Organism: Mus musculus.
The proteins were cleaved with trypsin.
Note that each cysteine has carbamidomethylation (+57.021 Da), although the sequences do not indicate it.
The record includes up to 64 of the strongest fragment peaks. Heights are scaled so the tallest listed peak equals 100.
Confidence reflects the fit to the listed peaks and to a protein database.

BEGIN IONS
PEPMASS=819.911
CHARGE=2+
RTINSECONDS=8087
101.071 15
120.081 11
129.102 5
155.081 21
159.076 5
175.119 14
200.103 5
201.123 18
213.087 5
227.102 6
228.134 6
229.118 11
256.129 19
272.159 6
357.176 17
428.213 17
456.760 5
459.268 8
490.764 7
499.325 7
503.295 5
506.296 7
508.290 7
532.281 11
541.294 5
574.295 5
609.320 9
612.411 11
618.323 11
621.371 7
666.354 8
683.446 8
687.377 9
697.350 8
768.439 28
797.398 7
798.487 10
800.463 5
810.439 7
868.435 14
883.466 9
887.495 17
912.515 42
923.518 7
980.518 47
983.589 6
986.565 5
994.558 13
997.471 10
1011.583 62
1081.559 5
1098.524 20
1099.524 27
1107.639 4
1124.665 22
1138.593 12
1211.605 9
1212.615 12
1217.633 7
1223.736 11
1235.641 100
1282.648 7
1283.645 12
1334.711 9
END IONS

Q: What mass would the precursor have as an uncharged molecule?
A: Take the m/z, subtract 1.00728, multiply what remains by 2, and you get 1637.807 Da.

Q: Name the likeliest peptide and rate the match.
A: DLQALTEAMYTNLR [secure, 99%]

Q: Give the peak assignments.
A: 101.071 [Imm-Q]; 175.119 [y1]; 201.123 [a2]; 229.118 [b2]; 357.176 [b3]; 428.213 [b4]; 503.295 [y4]; 541.294 [b5]; 666.354 [y5]; 697.350 [y12-NH3^2]; 797.398 [y6]; 868.435 [y7]; 997.471 [y8]; 1098.524 [y9]; 1099.524 [y9 13C]; 1211.605 [y10]; 1212.615 [y10 13C]; 1282.648 [y11]
Probably co-isolated: KGTVLLADNVIVPGTPDFLAYVR, 3+, precursor 820.13. Ions: 499.325 [b5]; 508.290 [y4]; 612.411 [b6]; 621.371 [y5]; 683.446 [b7]; 768.439 [y6]; 883.466 [y7]; 912.515 [b9]; 980.518 [y8]; 1011.583 [b10]; 1081.559 [y9]; 1124.665 [b11]; 1138.593 [y10]; 1223.736 [b12]; 1235.641 [y11]; 1334.711 [y12]